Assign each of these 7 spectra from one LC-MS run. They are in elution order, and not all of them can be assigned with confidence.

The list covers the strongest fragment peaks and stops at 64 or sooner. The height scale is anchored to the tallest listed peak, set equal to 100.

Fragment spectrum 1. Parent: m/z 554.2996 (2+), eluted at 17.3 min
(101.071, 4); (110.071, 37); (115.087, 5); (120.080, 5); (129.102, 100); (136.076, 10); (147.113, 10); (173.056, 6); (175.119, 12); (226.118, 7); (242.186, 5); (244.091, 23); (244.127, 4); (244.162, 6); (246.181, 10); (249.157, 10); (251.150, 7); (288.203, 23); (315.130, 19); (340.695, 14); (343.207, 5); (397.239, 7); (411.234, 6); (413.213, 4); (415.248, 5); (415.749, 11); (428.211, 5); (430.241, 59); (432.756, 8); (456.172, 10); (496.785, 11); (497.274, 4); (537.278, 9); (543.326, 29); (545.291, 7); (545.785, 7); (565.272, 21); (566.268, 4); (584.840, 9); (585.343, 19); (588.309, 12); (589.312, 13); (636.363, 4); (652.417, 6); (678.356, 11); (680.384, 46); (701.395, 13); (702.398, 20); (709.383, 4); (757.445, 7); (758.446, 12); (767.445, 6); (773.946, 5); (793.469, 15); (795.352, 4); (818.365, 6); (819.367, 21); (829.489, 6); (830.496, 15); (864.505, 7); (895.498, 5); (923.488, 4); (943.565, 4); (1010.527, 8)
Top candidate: DGAALHIPASR - almost certain
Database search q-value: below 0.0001
Organism: Akkermansia muciniphila
Peaks accounted for: [(430.241, "y4"), (680.384, "y6"), (110.071, "imm(H)"), (543.326, "y5"), (244.091, "b3"), (565.272, "b6"), (315.130, "b4"), (793.469, "y7"), (340.695, "y6 2+"), (175.119, "y1"), (678.356, "b7"), (496.785, "y10 2+"), (537.278, "a6"), (432.756, "y8 2+"), (864.505, "y8"), (545.291, "precursor-H2O 2+"), (251.150, "internal LH"), (397.239, "y7 2+"), (545.785, "precursor-NH3 2+"), (173.056, "b2"), (428.211, "b5"), (413.213, "y4-NH3")]

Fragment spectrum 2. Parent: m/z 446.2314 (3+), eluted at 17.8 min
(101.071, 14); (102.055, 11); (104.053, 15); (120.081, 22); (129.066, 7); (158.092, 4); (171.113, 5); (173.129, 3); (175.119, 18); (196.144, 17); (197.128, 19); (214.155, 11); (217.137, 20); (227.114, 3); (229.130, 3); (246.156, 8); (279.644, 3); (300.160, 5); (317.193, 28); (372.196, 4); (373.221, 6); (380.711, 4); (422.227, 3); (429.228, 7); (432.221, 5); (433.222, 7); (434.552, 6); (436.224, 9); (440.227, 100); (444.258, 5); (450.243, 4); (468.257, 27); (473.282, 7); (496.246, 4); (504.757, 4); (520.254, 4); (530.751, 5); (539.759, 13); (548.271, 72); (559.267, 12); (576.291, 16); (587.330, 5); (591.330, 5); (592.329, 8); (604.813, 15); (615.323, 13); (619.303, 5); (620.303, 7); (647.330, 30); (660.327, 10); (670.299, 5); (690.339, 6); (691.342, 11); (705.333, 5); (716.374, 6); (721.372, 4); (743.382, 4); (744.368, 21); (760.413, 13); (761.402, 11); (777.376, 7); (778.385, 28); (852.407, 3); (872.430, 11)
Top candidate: QISRFEQMAAR - almost certain
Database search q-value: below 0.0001
Organism: Akkermansia muciniphila
Peaks accounted for: [(440.227, "precursor-H2O 3+"), (548.271, "y9 2+"), (317.193, "y3"), (468.257, "b4-NH3"), (120.081, "imm(F)"), (744.368, "b6-NH3"), (175.119, "y1"), (576.291, "y5"), (104.053, "imm(M)"), (604.813, "y10 2+"), (101.071, "a1"), (539.759, "y9-NH3 2+"), (615.323, "b5-NH3"), (559.267, "y5-NH3"), (102.055, "imm(E)"), (214.155, "a2"), (872.430, "b7-NH3"), (436.224, "b7-H2O 2+"), (246.156, "y2"), (433.222, "internal RFE"), (705.333, "y6"), (496.246, "y8-NH3 2+"), (520.254, "internal SRFE"), (504.757, "y8 2+"), (743.382, "b6-H2O"), (158.092, "y1-NH3"), (372.196, "b6-H2O 2+"), (852.407, "y7"), (229.130, "y2-NH3")]

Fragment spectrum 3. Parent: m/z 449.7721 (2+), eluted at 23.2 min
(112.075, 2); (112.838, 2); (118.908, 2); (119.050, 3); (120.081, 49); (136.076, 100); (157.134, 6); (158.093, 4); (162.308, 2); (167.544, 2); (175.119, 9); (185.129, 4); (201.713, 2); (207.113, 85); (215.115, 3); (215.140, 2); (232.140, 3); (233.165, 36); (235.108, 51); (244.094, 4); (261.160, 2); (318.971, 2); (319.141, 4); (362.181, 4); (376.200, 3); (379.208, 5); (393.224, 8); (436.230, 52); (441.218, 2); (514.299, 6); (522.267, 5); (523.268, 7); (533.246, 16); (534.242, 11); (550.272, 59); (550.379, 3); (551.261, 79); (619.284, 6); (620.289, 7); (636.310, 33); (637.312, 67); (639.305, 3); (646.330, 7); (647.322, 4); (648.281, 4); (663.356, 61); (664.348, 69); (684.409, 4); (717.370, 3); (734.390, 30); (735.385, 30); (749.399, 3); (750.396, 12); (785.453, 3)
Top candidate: ITGIPLER - highly likely
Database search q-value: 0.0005
Organism: Akkermansia muciniphila
Peaks accounted for: [(175.119, "y1"), (514.299, "y4"), (158.093, "y1-NH3"), (684.409, "y6"), (785.453, "y7"), (215.140, "b2")]
Looks chimeric with: YAINGFGR (2+, m/z 449.23): y2 232.140, b2 235.108, y3 379.208, y4 436.230, y5 550.272, y6 663.356, y7 734.390

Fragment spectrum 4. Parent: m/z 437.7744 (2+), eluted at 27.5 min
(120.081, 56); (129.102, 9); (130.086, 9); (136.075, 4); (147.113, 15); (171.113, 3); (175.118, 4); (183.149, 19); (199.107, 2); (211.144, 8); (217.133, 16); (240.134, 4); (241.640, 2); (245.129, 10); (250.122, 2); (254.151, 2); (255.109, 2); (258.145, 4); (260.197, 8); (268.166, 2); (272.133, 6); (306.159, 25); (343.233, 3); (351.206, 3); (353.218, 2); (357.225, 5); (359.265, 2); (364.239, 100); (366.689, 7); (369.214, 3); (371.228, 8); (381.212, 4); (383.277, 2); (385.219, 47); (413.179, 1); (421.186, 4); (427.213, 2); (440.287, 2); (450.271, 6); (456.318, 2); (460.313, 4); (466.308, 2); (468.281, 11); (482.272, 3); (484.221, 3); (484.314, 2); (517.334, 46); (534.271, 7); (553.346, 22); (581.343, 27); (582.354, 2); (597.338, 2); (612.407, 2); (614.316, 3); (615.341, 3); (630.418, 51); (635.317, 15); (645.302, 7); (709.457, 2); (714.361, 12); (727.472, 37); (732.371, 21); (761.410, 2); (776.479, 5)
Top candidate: FPIGTVIK - almost certain
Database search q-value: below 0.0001
Organism: Akkermansia muciniphila
Peaks accounted for: [(364.239, "y7 2+"), (120.081, "imm(F)"), (630.418, "y6"), (517.334, "y5"), (727.472, "y7"), (183.149, "internal PI-CO"), (217.133, "a2"), (147.113, "y1"), (468.281, "internal PIGTV"), (245.129, "b2"), (129.102, "y1-H2O"), (130.086, "y1-NH3"), (260.197, "y2"), (371.228, "internal IGTV"), (211.144, "internal PI"), (240.134, "internal GTV-H2O"), (258.145, "internal GTV"), (460.313, "y4"), (369.214, "internal PIGT"), (171.113, "internal IG"), (359.265, "y3"), (268.166, "internal PIG"), (597.338, "b6-H2O"), (612.407, "y6-H2O"), (709.457, "y7-H2O")]
Looks chimeric with: DRIPVPTIDMR (3+, m/z 438.24): y1 175.118, b2 272.133, y2 306.159, b3 385.219, y3 421.186, b4 482.272, y4 534.271, b5 581.343, y5 635.317, y6 732.371

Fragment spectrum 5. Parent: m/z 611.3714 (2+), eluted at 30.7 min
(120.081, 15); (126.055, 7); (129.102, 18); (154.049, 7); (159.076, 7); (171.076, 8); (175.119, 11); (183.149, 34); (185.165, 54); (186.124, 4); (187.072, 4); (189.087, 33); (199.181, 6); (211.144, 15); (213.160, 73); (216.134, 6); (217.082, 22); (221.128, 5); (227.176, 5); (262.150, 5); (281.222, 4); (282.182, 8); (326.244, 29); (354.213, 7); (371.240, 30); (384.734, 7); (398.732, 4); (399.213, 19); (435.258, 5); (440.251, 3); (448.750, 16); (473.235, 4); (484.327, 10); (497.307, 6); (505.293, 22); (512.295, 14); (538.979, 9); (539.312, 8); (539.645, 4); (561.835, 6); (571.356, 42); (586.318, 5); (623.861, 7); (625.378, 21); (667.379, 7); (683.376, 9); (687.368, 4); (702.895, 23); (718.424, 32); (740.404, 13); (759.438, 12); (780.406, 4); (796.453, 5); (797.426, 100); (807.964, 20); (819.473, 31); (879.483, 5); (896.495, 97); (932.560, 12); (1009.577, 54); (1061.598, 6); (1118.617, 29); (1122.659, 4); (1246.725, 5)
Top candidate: VLIVGDILHSR - almost certain
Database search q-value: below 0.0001
Organism: Akkermansia muciniphila
Peaks accounted for: [(797.426, "y7"), (896.495, "y8"), (213.160, "b2"), (185.165, "a2"), (1009.577, "y9"), (326.244, "b3"), (505.293, "y9 2+"), (625.378, "y5"), (399.213, "y3"), (448.750, "y8 2+"), (512.295, "y4"), (740.404, "y6"), (175.119, "y1"), (561.835, "y10 2+"), (199.181, "internal LI-CO"), (262.150, "y2"), (227.176, "internal LI"), (780.406, "y7-NH3"), (1122.659, "y10")]
Looks chimeric with: SEPIASKGEITFSLPVR (3+, m/z 611.01): b2 217.082, y3 371.240, y4 484.327, y5 571.356, y6 718.424, y7 819.473, y8 932.560, y9 1061.598, y10 1118.617

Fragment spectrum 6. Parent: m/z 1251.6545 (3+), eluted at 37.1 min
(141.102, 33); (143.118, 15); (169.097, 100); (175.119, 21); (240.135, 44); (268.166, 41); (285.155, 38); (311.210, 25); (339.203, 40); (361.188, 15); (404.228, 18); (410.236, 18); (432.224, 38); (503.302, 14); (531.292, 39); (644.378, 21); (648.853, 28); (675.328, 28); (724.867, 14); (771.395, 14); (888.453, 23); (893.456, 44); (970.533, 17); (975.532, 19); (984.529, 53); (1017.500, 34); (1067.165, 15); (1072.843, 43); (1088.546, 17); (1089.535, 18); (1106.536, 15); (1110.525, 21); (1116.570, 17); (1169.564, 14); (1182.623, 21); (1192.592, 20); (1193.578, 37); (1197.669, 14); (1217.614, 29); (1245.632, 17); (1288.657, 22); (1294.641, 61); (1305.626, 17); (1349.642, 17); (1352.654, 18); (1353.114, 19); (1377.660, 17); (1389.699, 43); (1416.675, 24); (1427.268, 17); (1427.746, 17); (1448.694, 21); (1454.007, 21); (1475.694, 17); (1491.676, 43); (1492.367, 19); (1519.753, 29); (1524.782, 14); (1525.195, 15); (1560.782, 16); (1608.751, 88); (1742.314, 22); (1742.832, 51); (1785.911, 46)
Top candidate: VNGSSVQVEGPKGKLSWTLPEGITATVEGNQLSVDR - highly likely
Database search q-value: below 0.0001
Organism: Akkermansia muciniphila
Peaks accounted for: [(984.529, "b19 2+"), (1785.911, "y17"), (893.456, "y17 2+"), (1389.699, "y13"), (1017.500, "y9"), (1217.614, "y11"), (888.453, "y8"), (1288.657, "y12"), (175.119, "y1"), (1182.623, "b12"), (975.532, "b19-H2O 2+"), (1116.570, "y10"), (1427.268, "y27 2+"), (771.395, "b8")]

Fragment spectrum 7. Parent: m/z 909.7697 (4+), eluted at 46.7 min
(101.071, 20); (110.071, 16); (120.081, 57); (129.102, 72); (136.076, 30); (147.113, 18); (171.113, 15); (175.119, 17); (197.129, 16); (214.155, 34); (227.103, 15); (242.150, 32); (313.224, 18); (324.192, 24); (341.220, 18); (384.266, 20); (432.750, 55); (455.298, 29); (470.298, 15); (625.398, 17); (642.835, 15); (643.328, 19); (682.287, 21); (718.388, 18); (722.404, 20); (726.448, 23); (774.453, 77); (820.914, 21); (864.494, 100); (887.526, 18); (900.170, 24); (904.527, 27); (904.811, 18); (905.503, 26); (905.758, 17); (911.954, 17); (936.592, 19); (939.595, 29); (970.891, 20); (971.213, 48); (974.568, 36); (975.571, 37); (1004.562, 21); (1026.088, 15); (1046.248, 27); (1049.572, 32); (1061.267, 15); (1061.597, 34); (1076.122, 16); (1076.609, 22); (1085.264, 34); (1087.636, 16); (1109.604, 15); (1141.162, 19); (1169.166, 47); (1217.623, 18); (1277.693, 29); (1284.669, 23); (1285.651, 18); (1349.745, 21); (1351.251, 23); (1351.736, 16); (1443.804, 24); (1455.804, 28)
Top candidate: KAIAAGITPIFCIGETKDERLGGILEPVLEIQLK - about even; else KAIAAGITPIFCIGETKDERLGGILEPVLEIQIK - about even
Leucine and isoleucine cannot be told apart here.
Peaks accounted for, assuming the first: [(129.102, "y1-H2O"), (120.081, "imm(F)"), (1169.166, "y21 2+"), (1061.597, "y29 3+ M+1"), (242.150, "internal AGI"), (1049.572, "b20-NH3 2+"), (455.298, "b5"), (939.595, "y8"), (1455.804, "y26 2+"), (905.503, "precursor-NH3 4+"), (726.448, "b8"), (1004.562, "y27 3+"), (101.071, "imm(Q)"), (384.266, "b4"), (936.592, "b10"), (313.224, "b3"), (341.220, "internal LGGI"), (147.113, "y1"), (905.758, "precursor-NH3 4+ M+1"), (625.398, "b7"), (1076.122, "y19 2+"), (1061.267, "y29 3+"), (470.298, "y8 2+")]

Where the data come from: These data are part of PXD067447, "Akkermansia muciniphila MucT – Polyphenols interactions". In terms of species, the sample is from Akkermansia muciniphila ATCC BAA-835. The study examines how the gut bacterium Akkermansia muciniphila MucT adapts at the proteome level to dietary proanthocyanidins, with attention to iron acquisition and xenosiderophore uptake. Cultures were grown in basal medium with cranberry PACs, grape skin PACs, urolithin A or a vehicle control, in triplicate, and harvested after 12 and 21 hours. The digesting enzyme was trypsin. The peptide ions were fragmented by HCD; the mass spectrometer was Orbitrap Exploris 480.